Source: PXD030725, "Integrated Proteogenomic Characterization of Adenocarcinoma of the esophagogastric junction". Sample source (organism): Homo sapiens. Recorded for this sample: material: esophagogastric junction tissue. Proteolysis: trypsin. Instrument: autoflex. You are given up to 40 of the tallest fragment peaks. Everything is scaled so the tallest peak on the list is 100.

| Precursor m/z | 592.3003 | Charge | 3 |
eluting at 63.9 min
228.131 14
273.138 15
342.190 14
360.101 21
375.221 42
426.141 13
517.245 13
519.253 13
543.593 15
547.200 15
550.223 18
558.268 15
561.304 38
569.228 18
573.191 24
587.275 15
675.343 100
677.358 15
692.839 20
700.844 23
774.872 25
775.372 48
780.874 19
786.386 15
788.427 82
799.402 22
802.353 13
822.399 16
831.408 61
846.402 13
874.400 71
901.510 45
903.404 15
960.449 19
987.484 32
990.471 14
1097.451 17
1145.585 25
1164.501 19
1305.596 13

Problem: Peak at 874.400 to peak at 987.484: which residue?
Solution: The gap amounts to 113.084; the matching residue is leucine or isoleucine (L/I) at residue mass 113.084.

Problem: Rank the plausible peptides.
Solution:
#1 ILDKC(+57.02)N(+0.98)EIINWLDK (0.95)

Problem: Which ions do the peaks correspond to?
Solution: 675.343 -> y5; 788.427 -> y6; 874.400 -> b7; 831.408 -> y13^2; 901.510 -> y7; 375.221 -> y3; 561.304 -> y4; 987.484 -> b8; 774.872 -> y12^2; 1145.585 -> y9; 700.844 -> b11^2; 822.399 -> y13-H2O^2; 846.402 -> a7; 1305.596 -> y10; 517.245 -> LDKC(+57.02) internal

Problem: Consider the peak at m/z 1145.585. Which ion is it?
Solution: m/z 1145.585 is identified as y9, representing the last 9 residues (NEIINWLDK), charge 1+.

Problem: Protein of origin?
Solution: Heat shock cognate 71 kDa protein (HSPA8, P11142), residues 570 to 583.

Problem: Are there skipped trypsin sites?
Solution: The count is 1, after K4.

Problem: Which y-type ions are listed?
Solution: y3, y4, y5, y6, y7, y9, y10, y12 and y13.